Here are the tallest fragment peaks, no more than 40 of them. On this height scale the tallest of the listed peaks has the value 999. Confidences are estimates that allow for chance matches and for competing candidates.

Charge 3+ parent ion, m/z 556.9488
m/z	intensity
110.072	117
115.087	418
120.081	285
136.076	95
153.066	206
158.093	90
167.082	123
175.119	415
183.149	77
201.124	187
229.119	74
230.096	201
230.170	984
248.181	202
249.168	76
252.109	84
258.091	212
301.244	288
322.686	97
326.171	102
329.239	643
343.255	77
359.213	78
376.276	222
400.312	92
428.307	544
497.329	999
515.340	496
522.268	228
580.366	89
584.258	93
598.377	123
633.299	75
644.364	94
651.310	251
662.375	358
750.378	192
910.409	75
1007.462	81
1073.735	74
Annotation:
120.08 → imm F
158.09 → y1-NH3
175.12 → y1
201.12 → int. VE-CO
229.12 → int. VE
230.10 → int. PC[Carbamidomethyl]-CO
230.17 → intact tag
258.09 → int. PC[Carbamidomethyl]
301.24 → a1
329.24 → b1
400.31 → a2
428.31 → b2
497.33 → b3-H2O
515.34 → b3
522.27 → y4
598.38 → b4-CH4SO
633.30 → y5-H2O
644.36 → b4-H2O
651.31 → y5
662.38 → b4
750.38 → y6
910.41 → y7
1007.46 → y8
Best match: [TMT6plex]-VVSM[Oxidation]PC[Carbamidomethyl]VEAFER (prob. 0.99)
Calculated mass: 1667.8214 Da
Precursor error: +1.9 ppm
Intensity explained: 76%
Source protein: Transketolase (EMIHUDRAFT_437959, R1DMT8)
Protein's organism: Emiliania huxleyi
Measured neutral mass: 1667.825 Da
Order taken from the database: A9-E11

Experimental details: Taxon: Emiliania huxleyi. The proteins had been digested by trypsin. Mass spectrometer: Q Exactive HF. Fragmentation method: HCD.